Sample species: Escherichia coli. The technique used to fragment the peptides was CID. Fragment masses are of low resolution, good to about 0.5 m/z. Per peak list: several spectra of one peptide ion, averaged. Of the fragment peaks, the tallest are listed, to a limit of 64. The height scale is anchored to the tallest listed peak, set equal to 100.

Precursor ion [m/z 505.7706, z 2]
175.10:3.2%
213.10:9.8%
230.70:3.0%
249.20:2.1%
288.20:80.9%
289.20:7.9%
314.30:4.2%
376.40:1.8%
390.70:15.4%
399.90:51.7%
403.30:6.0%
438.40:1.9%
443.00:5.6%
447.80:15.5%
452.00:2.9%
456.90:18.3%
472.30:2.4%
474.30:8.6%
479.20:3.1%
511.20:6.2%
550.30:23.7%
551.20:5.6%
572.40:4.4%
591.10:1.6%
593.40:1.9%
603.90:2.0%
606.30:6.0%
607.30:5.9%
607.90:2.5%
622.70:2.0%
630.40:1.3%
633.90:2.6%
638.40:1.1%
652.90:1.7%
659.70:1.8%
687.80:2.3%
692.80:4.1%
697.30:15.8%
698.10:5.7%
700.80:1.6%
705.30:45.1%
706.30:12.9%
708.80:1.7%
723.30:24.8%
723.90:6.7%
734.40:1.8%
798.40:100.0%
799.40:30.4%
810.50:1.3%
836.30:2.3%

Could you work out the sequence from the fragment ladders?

Given a precursor m/z of 505.7706 and a charge of 2+, the neutral mass equals 1009.527 Da.

y ions, from the C-terminus, starting at water plus a proton (19.018):
y1 175.10: +156.08 = R
y2 288.20: +113.10 = L/I
y3 403.30: +115.10 = D
y4 550.30: +147.00 = F
y5 697.30: +147.00 = maybe F, or M(+15.99)
y6 798.40: +101.10 = T
From the end of the y ladder to the whole peptide (MH+): 212.13 = maybe D + P, or L/I + V; order not shown

b series, N-terminal residue first, counted from a proton (1.007):
b2 213.10: +212.09 = maybe D + P, or L/I + V; order not shown
b3 314.30: +101.20 = T
b ion 723.30: +409.00 = a gap, not read here
b ion 836.30: +113.00 = L/I
Spacing between the final b ion and MH+ minus water: 156.22 = R

Putting the steps together: {212.09}T{147.00}FDLR. This is not a full sequence. Each L may be isoleucine.

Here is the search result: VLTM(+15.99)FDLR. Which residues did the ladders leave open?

VL accounts for the 212.09 gap (calc. 212.152).
M(+15.99) accounts for the 147.00 gap (calc. 147.035).
Its calculated mass is 1009.527 Da, and the precursor gives 1009.527.

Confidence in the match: secure, 99%
Peak assignments: [(175.10, "y1"), (213.10, "b2"), (288.20, "y2"), (314.30, "b3"), (390.70, "y6-18^2"), (399.90, "y6^2"), (403.30, "y3"), (550.30, "y4"), (551.20, "y4 iso1"), (697.30, "y5"), (705.30, "b6-18"), (706.30, "b6-18 iso1"), (723.30, "b6"), (798.40, "y6"), (799.40, "y6 iso1"), (836.30, "b7")]